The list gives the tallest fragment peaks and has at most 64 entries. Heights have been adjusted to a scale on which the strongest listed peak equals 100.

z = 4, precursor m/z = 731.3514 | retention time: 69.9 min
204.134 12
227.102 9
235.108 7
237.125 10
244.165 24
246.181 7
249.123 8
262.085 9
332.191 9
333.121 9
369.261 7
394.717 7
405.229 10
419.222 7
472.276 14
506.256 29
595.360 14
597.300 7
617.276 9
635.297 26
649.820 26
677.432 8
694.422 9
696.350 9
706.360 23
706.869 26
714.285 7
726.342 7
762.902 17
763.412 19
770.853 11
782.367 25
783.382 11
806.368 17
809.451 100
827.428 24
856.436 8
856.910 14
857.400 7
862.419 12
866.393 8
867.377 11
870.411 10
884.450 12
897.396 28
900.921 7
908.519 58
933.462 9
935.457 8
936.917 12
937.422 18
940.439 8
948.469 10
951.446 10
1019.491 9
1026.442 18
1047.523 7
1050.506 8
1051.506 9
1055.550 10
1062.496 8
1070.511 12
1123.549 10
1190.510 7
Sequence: (ac)-LEKEIETYHNLLEGGQEDFESSGAGK
Confidence: doubtful, 20%
Could also be: LEK(ac)EIETYHNLLEGGQEDFESSGAGK (doubtful, 10%)
The peaks do not settle the modification site.
Precursor neutral mass: 2921.376 Da
Peak identities under the best match:
204.134 y2
332.191 y4
419.222 y5
506.256 y6
635.297 y7
706.869 b11++
763.412 b12++
782.367 y8
806.368 b20+++
856.436 b14++
897.396 y9
940.439 b16-NH3++
1026.442 y10
1062.496 b18-NH3++

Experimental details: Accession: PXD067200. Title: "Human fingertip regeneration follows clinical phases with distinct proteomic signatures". The specimen is from Homo sapiens. The sample: material: wound fluid; clinical group: fingertip amputation wound; treatment: silicone finger cap. Proteins were proteolysed with trypsin. Instrument: Q Exactive HF.